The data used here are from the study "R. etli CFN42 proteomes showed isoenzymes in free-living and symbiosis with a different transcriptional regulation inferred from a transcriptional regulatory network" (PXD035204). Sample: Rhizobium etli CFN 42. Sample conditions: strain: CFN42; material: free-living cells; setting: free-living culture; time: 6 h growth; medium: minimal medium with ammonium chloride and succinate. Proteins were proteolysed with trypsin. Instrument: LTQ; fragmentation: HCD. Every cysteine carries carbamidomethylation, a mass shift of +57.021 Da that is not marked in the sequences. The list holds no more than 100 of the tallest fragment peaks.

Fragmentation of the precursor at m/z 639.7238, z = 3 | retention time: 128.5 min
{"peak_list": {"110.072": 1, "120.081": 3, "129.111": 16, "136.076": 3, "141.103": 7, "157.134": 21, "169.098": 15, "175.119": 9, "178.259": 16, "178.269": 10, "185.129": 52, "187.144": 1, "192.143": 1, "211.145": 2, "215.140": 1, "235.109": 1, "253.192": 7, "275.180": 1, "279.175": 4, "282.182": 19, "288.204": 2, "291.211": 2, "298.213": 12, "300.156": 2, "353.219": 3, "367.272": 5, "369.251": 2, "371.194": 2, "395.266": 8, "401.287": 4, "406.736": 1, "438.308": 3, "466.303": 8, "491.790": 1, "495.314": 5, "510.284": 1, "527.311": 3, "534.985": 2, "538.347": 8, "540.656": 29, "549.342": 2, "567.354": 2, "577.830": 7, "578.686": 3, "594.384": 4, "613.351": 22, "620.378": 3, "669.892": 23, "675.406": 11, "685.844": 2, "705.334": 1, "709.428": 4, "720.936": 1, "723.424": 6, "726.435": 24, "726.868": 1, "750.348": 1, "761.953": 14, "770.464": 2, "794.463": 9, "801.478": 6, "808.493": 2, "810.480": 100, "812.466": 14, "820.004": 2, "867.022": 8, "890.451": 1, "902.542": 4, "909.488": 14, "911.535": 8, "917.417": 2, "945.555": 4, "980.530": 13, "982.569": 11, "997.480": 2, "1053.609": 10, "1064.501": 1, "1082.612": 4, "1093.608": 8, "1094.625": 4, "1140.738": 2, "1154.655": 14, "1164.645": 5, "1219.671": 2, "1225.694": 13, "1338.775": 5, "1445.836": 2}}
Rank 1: IAIPALLATAAVHHHLIR (almost certain)
Modifications: none
Precursor error: +1.2 ppm
From protein: Glutamate synthase [NADPH] large chain (gltB, Q2K4B4)
Species: Rhizobium etli
Observed mass: 1916.150 Da
Order not shown by the fragments: none
Interpreted peaks:
ion	m/z
y1	175.119
y2	288.204
y3	401.287
y4	538.347
y5	675.406
y6	812.466
y6^2	406.736
y7	911.535
y8	982.569
y8^2	491.790
y9	1053.609
y9^2	527.311
y10	1154.655
y10^2	577.830
y11	1225.694
y11^2	613.351
y12	1338.775
y12^2	669.892
y13^2	726.435
y14^2	761.953
y15^2	810.480
y15^3	540.656
y16^2	867.022
y17^2	902.542
b2	185.129
b3	298.213
b4	395.266
b5	466.303
y15-H2O^2	801.478
a2	157.134
a4	367.272
a5	438.308
int PA-CO	141.103
int PA	169.098
int IP	211.145
int AIP	282.182
int AIPA	353.219
int ALLA	369.251
int PALLAT	567.354
immonium H	110.072